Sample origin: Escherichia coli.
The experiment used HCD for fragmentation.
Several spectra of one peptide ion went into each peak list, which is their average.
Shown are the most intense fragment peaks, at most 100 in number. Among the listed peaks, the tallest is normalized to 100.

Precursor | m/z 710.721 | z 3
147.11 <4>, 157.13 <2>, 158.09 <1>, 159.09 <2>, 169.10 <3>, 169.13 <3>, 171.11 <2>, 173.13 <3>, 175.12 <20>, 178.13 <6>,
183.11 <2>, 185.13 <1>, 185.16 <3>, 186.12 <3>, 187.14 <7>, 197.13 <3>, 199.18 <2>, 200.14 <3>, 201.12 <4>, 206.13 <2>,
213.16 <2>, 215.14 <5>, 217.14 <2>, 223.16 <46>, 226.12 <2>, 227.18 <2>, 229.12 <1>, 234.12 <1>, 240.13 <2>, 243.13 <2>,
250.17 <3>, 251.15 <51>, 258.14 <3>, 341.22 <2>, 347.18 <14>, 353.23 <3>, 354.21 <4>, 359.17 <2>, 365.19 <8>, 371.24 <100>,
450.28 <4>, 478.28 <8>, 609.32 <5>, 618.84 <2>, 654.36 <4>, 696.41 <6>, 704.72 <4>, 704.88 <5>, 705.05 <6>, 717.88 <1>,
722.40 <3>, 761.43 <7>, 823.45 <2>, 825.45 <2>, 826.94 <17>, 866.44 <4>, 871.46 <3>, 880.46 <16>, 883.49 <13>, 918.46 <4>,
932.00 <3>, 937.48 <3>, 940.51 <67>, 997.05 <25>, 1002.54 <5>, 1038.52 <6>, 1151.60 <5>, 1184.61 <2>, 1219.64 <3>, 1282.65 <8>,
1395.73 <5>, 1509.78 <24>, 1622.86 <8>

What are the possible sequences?
#1 HLNIMITAGPTREPLDPVR (prob. 99%)

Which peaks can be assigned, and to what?
y(1) = 175.12, y(3) = 371.24, y(3)(2+) = 186.12, y(6) = 696.41, y(7) = 825.45, y(11)(2+) = 618.84, y(12)(2+) = 654.36, y(13)(2+) = 704.88, y(14)(2+) = 761.43, y(15)(2+) = 826.94, y(16)(2+) = 883.49, y(17)(2+) = 940.51, y(18)(2+) = 997.05, b(2) = 251.15, b(3) = 365.19, b(4) = 478.28, b(5) = 609.32, b(6) = 722.40, b(7) = 823.45, b(13)(2+) = 717.88, b(16)(2+) = 880.46, y(1)-NH3 = 158.09, y(3)-H2O = 353.23, y(3)-NH3 = 354.21, y(11)-NH3 = 1219.64, y(17)-NH3(2+) = 932.00, b(3)-H2O = 347.18, b(16)-H2O(2+) = 871.46, a(2) = 223.16, a(4) = 450.28, precursor-H2O(3+) = 704.72, precursor-NH3(3+) = 705.05, int PV-CO = 169.13, int IT-CO = 187.14, int PV = 197.13, int LD-CO = 201.12, int IT = 215.14, int AGP = 226.12, int LD = 229.12, int LNI = 341.22, int NIM = 359.17

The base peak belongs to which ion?
You are looking at y(3) at m/z 371.24, which corresponds to the last 3 residues (PVR), charge 1+.